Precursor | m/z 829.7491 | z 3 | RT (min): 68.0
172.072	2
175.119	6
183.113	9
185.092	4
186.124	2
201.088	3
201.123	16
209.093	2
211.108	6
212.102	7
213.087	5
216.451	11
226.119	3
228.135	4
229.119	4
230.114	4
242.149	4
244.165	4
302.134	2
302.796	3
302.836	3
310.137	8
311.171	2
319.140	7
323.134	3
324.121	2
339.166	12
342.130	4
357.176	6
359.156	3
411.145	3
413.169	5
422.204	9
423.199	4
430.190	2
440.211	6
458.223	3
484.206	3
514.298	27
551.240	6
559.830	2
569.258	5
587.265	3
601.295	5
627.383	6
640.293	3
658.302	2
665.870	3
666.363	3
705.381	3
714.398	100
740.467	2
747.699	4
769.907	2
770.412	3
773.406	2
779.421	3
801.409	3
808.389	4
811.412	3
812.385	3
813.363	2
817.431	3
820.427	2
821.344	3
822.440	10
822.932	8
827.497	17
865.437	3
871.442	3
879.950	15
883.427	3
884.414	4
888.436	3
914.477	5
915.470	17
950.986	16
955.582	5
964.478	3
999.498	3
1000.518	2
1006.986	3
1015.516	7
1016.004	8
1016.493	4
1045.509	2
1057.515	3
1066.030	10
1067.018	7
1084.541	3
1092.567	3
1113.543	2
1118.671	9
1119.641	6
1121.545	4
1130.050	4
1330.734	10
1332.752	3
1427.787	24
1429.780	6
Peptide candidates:
1. EVQTEAADSEPPDYKSLIPLER (firm, 99%)
Theoretical neutral mass: 2486.2177 Da
Share of listed intensity explained: 66%
Bonds covered: 16 of 21
Source protein: Filamin A-interacting protein 1-like (Filip1l, Q6P6L0)
Protein's organism: Mus musculus
Observed mass: 2486.225 Da
Assigned peaks:
175.12: y1
514.30: y4
627.38: y5
740.47: y6
827.50: y7
955.58: y8
559.83: y9^2+
1330.73: y11
665.87: y11^2+
1427.79: y12
714.40: y12^2+
822.44: y14^2+
879.95: y15^2+
915.47: y16^2+
950.99: y17^2+
1015.52: y18^2+
1066.03: y19^2+
1130.05: y20^2+
229.12: b2
357.18: b3
458.22: b4
587.27: b5
658.30: b6
769.91: y13-H2O^2+
770.41: y13-NH3^2+
871.44: y15-NH3^2+
1006.99: y18-NH3^2+
1057.52: y19-NH3^2+
1121.55: y20-NH3^2+
211.11: b2-H2O
339.17: b3-H2O
440.21: b4-H2O
569.26: b5-H2O
640.29: b6-H2O
201.12: a2
185.09: PD-CO internal
201.09: EA internal
212.10: QT-H2O internal
213.09: PD internal
228.14: VQ internal
230.11: QT internal
302.13: TEA internal
310.14: PPD internal
359.16: QTE internal
430.19: QTEA internal
601.30: PPDYK internal

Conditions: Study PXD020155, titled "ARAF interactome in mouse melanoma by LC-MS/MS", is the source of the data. In terms of species, the sample is from Mus musculus. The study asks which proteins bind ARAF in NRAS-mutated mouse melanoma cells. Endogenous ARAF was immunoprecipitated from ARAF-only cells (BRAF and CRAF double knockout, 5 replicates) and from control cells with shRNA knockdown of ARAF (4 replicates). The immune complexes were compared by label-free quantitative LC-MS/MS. Recorded for this sample: strain: NRAS-mutated mouse melanoma cells; material: cultured melanoma cells; medium: HAM F-12 with 10% fetal bovine serum; extract: anti-ARAF immunoprecipitation, on-bead tryptic digest. Peptides were produced with trypsin as the protease. Mass spectrometer: Q Exactive HF-X. Fragmentation method: HCD.